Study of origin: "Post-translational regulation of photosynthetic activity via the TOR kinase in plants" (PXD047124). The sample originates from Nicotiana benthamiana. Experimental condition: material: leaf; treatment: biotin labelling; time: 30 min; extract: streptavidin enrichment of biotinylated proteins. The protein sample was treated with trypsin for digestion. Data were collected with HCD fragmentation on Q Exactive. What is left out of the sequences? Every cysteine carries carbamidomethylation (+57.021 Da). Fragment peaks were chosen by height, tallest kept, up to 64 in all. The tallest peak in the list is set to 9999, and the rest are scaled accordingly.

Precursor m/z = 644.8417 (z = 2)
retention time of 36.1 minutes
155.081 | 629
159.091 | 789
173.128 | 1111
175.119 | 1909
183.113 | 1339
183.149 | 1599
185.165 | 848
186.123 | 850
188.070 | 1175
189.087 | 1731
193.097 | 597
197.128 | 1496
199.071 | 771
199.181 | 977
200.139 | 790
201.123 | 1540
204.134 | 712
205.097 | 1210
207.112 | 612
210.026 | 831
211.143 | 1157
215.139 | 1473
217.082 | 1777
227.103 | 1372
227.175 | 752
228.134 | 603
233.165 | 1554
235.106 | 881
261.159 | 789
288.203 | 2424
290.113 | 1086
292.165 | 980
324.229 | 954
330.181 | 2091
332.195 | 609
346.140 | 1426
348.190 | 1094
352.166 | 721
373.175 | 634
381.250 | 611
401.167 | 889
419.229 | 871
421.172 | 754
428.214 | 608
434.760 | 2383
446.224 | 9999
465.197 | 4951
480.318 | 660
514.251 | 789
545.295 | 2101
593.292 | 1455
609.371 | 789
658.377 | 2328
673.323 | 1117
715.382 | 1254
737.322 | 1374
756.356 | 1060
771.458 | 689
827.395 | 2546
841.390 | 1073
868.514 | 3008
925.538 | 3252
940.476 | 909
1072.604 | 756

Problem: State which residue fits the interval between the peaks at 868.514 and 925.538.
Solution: The spacing comes out at 57.024. That corresponds to glycine (G), residue mass 57.021.

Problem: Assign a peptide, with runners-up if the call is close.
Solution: DTFGPILVPSDK
Reliability: 0.99

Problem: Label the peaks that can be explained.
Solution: 446.22: y4; 545.30: y5; 658.38: y6; 771.46: y7; 868.51: y8; 434.76: y8^2; 925.54: y9; 1072.60: y10; 217.08: b2; 421.17: b4; 428.21: y4-H2O; 199.07: b2-H2O; 346.14: b3-H2O; 189.09: a2; 324.23: int. PIL; 381.25: int. GPIL

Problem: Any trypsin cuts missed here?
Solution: No, none.

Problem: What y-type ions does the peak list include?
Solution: y4, y5, y6, y7, y8, y9 and y10.